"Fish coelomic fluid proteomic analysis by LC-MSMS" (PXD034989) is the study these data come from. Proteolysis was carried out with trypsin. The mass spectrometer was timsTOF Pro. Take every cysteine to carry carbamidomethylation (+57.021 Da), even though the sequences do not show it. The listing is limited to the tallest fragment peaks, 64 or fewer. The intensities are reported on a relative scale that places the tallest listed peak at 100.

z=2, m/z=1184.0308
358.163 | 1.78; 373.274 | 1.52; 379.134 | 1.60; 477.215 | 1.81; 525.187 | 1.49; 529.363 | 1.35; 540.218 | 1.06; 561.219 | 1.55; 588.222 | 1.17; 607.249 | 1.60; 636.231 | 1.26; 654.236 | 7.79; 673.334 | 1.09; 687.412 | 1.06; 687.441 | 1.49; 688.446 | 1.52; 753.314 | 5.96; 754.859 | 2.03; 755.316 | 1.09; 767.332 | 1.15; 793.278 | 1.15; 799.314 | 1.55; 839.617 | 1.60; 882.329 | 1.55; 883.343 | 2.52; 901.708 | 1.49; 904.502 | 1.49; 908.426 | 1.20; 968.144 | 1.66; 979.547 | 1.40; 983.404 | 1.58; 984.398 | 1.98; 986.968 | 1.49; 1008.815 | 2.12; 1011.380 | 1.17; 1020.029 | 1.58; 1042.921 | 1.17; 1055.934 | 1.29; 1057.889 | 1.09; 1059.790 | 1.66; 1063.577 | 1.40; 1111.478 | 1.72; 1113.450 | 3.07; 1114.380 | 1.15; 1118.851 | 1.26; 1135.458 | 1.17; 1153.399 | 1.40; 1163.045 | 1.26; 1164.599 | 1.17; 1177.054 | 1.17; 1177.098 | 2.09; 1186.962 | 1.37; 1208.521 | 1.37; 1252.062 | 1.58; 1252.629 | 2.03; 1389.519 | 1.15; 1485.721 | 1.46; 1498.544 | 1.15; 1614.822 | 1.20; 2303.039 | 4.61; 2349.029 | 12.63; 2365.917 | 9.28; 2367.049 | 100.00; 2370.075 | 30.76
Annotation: 373.274 y3 | 529.363 y5 | 687.441 y7 | 979.547 y9 | 1485.721 y13 | 654.236 b5 | 753.314 b6 | 983.404 b8 | 986.968 y17-NH3++ | 636.231 b5-H2O | 2367.049 prec
Plausible peptides: {"FDDFEVETEM(ox)EEYGTGVILK": 0.90}
Modifications: oxidation on M10
Calculated monoisotopic mass: 2366.0512 Da
Precursor error: -1.7 ppm
Bond coverage: 8 of 19
Neutral mass: 2366.047 Da